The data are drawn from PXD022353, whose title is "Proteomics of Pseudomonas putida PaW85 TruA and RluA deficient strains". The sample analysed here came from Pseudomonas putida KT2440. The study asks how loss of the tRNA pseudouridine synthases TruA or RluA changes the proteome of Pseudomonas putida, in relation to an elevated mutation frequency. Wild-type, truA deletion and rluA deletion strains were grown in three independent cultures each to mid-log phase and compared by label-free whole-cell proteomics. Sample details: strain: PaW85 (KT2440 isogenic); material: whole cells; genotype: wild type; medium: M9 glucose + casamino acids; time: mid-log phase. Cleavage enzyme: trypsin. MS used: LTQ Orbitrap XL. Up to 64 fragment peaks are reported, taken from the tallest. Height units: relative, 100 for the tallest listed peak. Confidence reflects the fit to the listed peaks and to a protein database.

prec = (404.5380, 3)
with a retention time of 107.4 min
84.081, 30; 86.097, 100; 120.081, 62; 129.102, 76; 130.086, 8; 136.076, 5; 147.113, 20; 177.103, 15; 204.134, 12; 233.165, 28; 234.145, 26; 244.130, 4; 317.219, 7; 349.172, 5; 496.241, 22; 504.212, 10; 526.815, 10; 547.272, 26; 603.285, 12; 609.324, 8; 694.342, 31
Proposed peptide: KDMEVLFDSK, probability 0.99
Molecular formula: C53H86N12O18S | Calculated mass: 1210.5904 Da | Mass error: +1.5 ppm | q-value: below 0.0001
Annotation: 147.113 y1; 234.145 y2; 349.172 y3; 496.241 y4; 609.324 y5; 244.130 b2; 504.212 b4; 603.285 b5; 129.102 y1-H2O; 130.086 y1-NH3; 84.081 K-NH3 immonium; 86.097 L/I immonium; 120.081 F immonium